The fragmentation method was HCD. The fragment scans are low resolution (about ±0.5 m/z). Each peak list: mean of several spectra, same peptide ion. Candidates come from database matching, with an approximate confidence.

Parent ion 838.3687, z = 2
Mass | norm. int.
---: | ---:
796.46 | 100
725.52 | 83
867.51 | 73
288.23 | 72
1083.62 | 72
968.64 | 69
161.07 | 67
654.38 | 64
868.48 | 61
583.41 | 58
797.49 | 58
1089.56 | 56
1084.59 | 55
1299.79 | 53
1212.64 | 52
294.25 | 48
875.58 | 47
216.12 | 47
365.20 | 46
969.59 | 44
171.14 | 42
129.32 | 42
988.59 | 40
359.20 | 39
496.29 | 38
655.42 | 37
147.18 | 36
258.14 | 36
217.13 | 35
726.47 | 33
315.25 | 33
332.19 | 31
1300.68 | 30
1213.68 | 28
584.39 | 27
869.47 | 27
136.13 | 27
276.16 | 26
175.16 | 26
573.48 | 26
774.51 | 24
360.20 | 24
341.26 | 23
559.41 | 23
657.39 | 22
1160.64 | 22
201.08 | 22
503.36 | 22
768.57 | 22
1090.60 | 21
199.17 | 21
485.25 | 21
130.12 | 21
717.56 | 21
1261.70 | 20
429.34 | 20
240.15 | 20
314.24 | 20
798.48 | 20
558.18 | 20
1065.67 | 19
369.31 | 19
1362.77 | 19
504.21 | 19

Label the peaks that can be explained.
147.18 is y1 | 161.07 is a2 | 171.14 is b2-H2O | 258.14 is b3-H2O | 276.16 is b3 | 294.25 is y2 | 359.20 is b4-H2O | 365.20 is y3 | 496.29 is y4 | 583.41 is y5 | 584.39 is y5 isotope | 654.38 is y6 | 725.52 is y7 | 726.47 is y7 isotope | 796.46 is y8 | 797.49 is y8 isotope | 867.51 is y9 | 968.64 is y10 | 969.59 is y10 isotope | 1083.62 is y11 | 1084.59 is y11 isotope | 1212.64 is y12 | 1213.68 is y12 isotope | 1299.79 is y13 | 1300.68 is y13 isotope

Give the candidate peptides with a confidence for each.
1. GMSTSEDTAAAASMAFK 0.99

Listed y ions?
y1, y2, y3, y4, y5, y6, y7, y8, y9, y10, y11, y12 and y13.